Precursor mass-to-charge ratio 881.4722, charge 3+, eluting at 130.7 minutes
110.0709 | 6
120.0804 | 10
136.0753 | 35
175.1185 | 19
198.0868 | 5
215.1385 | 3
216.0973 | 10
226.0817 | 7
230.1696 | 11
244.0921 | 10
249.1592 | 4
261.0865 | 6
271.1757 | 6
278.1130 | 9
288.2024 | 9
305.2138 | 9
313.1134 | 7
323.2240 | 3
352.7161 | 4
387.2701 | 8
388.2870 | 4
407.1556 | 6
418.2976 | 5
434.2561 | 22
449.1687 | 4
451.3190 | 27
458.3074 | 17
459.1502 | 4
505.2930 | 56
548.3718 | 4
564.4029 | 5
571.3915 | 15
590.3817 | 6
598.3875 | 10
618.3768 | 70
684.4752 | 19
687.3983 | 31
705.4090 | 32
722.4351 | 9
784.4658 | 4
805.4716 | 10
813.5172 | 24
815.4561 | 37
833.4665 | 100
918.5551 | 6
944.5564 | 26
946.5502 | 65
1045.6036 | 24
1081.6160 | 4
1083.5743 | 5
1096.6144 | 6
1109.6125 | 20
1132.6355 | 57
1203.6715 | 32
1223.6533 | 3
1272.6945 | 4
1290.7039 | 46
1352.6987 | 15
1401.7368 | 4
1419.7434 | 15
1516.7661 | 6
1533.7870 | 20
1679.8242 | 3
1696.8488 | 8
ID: [+304.2071]-EALSQLYNESASTMEILAVLR
Confidence: almost certain
Formula: C109[13C]7H193N27[15N]2O38S
Calculated mass: 2641.3958 Da
Mass error: -0.4 ppm
Matched intensity: 87%
Bond coverage: 20 of 20
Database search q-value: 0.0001
Protein match: HEAT repeat-containing protein 5A (Heatr5a, Q5PRF0)
Species: Mus musculus
Order taken from the database: none
Ion assignments:
110.0709 | 6 = unassigned
120.0804 | 10 = unassigned
136.0753 | 35 = Y immonium
175.1185 | 19 = y1
198.0868 | 5 = int. SQ-H2O
215.1385 | 3 = unassigned
216.0973 | 10 = int. SQ
226.0817 | 7 = int. NE-H2O
230.1696 | 11 = unassigned
244.0921 | 10 = int. NE
249.1592 | 4 = unassigned
261.0865 | 6 = unassigned
271.1757 | 6 = y2-NH3
278.1130 | 9 = int. YN
288.2024 | 9 = y2
305.2138 | 9 = tag ion
313.1134 | 7 = unassigned
323.2240 | 3 = unassigned
352.7161 | 4 = unassigned
387.2701 | 8 = y3
388.2870 | 4 = unassigned
407.1556 | 6 = int. YNE
418.2976 | 5 = unassigned
434.2561 | 22 = b1
449.1687 | 4 = int. STME
451.3190 | 27 = unassigned
458.3074 | 17 = y4
459.1502 | 4 = unassigned
505.2930 | 56 = b2
548.3718 | 4 = unassigned
564.4029 | 5 = unassigned
571.3915 | 15 = y5
590.3817 | 6 = a3
598.3875 | 10 = unassigned
618.3768 | 70 = b3
684.4752 | 19 = y6
687.3983 | 31 = b4-H2O
705.4090 | 32 = b4
722.4351 | 9 = unassigned
784.4658 | 4 = unassigned
805.4716 | 10 = a5
813.5172 | 24 = y7
815.4561 | 37 = b5-H2O
833.4665 | 100 = b5
918.5551 | 6 = a6
944.5564 | 26 = y8
946.5502 | 65 = b6
1045.6036 | 24 = y9
1081.6160 | 4 = a7
1083.5743 | 5 = unassigned
1096.6144 | 6 = unassigned
1109.6125 | 20 = b7
1132.6355 | 57 = y10
1203.6715 | 32 = y11
1223.6533 | 3 = b8
1272.6945 | 4 = y12-H2O
1290.7039 | 46 = y12
1352.6987 | 15 = b9
1401.7368 | 4 = y13-H2O
1419.7434 | 15 = y13
1516.7661 | 6 = y14-NH3
1533.7870 | 20 = y14
1679.8242 | 3 = y15-NH3
1696.8488 | 8 = y15

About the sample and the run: The sample originates from Mus musculus. Conditions of this sample: material: chondrocytes; extract: total protein (unenriched); fraction: 11. The peptides come from proteins digested with trypsin. Run on Orbitrap Fusion Lumos.